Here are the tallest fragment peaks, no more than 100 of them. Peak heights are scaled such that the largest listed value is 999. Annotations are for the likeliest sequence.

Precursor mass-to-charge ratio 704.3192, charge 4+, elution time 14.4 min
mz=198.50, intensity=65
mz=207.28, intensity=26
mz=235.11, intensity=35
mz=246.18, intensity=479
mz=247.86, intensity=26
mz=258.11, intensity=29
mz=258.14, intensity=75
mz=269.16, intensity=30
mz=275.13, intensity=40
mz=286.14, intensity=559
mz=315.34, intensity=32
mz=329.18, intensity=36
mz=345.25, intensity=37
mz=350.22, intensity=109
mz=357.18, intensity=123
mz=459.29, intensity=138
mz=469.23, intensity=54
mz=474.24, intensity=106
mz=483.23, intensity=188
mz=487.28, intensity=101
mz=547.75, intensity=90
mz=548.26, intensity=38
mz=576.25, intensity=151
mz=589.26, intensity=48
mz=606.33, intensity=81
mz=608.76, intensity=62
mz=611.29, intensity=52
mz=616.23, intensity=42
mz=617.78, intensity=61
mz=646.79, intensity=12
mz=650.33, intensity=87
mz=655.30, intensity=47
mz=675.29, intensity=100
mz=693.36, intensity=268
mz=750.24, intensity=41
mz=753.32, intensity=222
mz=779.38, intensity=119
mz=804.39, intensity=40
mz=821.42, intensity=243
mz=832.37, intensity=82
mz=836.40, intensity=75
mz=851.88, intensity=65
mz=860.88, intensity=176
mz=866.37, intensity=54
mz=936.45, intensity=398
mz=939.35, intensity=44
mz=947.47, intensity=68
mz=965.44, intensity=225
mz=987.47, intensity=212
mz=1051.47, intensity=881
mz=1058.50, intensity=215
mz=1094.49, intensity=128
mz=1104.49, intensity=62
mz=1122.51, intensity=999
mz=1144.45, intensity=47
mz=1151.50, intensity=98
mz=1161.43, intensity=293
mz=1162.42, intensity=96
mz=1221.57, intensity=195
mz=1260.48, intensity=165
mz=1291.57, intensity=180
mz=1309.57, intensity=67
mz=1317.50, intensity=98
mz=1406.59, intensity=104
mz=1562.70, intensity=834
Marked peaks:
246.18: y2
258.14: internal TGV
350.22: b3
474.24: y8++
483.23: b8++
487.28: b4
547.75: b9++
576.25: b10++
589.26: y10++
617.78: b11-H2O++
646.79: y11++
650.33: b5
655.30: b12++
675.29: y12++
753.32: y14++
779.38: b6
832.37: y16++
836.40: b7
851.88: y17-H2O++
860.88: y17++
947.47: y8
965.44: b8
1094.49: b9
1151.50: b10
1291.57: b12-H2O
1309.57: b12
1406.59: y13
1562.70: y15
Assignment: VIHHYEGEEGTGVGGDDN(deam)GRETEEVK (confidence 98%)
Chemical formula: C116H176N34O48
Calculated monoisotopic mass: 2813.2376 Da
Mass error: +3.6 ppm
Explained intensity: 41%
Bond coverage: 16 of 25
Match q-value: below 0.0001
Organism: Sordaria macrospora
Precursor neutral mass: 2813.248 Da
Residues whose order the peaks leave open: V1-H3, D17-N18, G19-E24, V25-K26

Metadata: Sampled organism(s): Sordaria macrospora. Sample details: strain: R19027 (wild type); genotype: wild type; genome: PRJNA391581; material: mycelium; time: 7 days; medium: BMM liquid medium; method: trypsin digestion, pH 8. Proteolysis: trypsin.